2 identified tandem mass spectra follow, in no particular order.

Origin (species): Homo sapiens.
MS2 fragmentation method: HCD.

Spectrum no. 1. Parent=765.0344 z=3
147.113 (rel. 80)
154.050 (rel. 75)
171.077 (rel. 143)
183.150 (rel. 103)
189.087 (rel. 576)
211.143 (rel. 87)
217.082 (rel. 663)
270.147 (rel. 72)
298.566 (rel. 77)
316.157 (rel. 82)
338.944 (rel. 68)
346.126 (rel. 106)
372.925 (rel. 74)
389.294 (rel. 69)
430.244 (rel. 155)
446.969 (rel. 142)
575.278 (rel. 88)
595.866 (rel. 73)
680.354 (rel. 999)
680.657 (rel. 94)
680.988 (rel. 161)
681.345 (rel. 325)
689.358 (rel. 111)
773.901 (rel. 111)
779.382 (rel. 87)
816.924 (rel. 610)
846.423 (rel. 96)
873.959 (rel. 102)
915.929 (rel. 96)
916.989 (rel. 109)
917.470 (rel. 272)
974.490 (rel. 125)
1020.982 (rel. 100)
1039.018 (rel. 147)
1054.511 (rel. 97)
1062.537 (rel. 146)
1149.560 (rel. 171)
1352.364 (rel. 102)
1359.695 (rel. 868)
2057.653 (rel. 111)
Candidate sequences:
  SEEDSLSSVPISPYKDEPWK | 90%
Labelled peaks: 147.113 [y1], 430.244 [y3], 1062.537 [y8], 1149.560 [y9], 575.278 [y9 2+], 1359.695 [y11], 680.354 [y11 2+], 816.924 [y14 2+], 916.989 [y16 2+], 974.490 [y17 2+], 1039.018 [y18 2+], 217.082 [b2], 346.126 [b3], 189.087 [a2], 183.150 [internal-PI-CO], 211.143 [internal-PI]

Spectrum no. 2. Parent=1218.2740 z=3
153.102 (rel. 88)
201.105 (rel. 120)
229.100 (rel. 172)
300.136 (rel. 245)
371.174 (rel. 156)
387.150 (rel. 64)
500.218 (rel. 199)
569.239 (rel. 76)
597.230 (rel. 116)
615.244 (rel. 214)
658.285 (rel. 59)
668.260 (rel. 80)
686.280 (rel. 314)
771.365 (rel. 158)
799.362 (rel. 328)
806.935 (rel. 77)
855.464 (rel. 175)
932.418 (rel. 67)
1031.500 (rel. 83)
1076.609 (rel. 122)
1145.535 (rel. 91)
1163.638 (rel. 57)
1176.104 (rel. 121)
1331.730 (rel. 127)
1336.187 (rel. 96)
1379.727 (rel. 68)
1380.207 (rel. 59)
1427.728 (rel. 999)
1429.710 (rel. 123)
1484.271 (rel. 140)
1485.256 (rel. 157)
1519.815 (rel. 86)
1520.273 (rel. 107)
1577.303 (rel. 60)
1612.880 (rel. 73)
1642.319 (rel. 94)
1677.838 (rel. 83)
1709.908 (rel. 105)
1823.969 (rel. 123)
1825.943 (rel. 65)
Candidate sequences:
  PMAAEDALPSGYVSFGHVGGPPPSPASPSIQYSILR | 90%
Labelled peaks: 1076.609 [y9], 1163.638 [y10], 1331.730 [y12], 1612.880 [y15], 806.935 [y15 2+], 1709.908 [y16], 855.464 [y16 2+], 1823.969 [y18], 1176.104 [y23 2+], 1427.728 [y28 2+], 1484.271 [y29 2+], 1577.303 [y31 2+], 229.100 [b2], 300.136 [b3], 371.174 [b4], 500.218 [b5], 615.244 [b6], 686.280 [b7], 799.362 [b8], 597.230 [b6-H2O], 201.105 [a2], 658.285 [a7], 771.365 [a8], 387.150 [internal-AAED]